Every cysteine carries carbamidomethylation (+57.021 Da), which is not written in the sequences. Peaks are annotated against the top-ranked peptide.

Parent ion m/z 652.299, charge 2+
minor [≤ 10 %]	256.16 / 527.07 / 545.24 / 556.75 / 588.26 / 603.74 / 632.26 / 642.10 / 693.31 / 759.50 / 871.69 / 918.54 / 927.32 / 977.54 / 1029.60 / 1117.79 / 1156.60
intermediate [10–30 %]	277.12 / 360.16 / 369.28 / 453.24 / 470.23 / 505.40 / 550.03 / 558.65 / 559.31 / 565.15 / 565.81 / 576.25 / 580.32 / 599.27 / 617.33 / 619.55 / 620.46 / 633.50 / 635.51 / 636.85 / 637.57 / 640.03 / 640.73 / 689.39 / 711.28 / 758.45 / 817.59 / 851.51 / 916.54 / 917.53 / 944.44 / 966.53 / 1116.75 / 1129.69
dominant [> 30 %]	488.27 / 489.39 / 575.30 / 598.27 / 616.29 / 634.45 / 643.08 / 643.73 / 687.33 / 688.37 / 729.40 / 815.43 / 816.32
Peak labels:
y3 360.16
b4 453.24
y4-H2O 470.23
y4 488.27
y5 575.30
y5 isotope 576.25
a5 588.26
b5-H2O 598.27
b5-H2O isotope 599.27
b5 616.29
b5 isotope 617.33
prec-H2O++ 643.08
y6 688.37
y6 isotope 689.39
b6-H2O 711.28
b6 729.40
y7 851.51
b8-NH3 927.32
b8 944.44
y8 966.53
Candidate: SSYDYISQGQR - secure
Modifications: none | Molecular formula: C55H82N16O21 | Monoisotopic mass: 1302.5840 Da | Bonds covered: 6 of 10 | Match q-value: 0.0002

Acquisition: Source species: Ceratopteris richardii. Sample details: run type: fraction series; material: frond extract; extract: native extract, size exclusion chromatography. Protein digestion was performed with trypsin. Spectra from Orbitrap Fusion. Fragment tolerance: 0.5 m/z.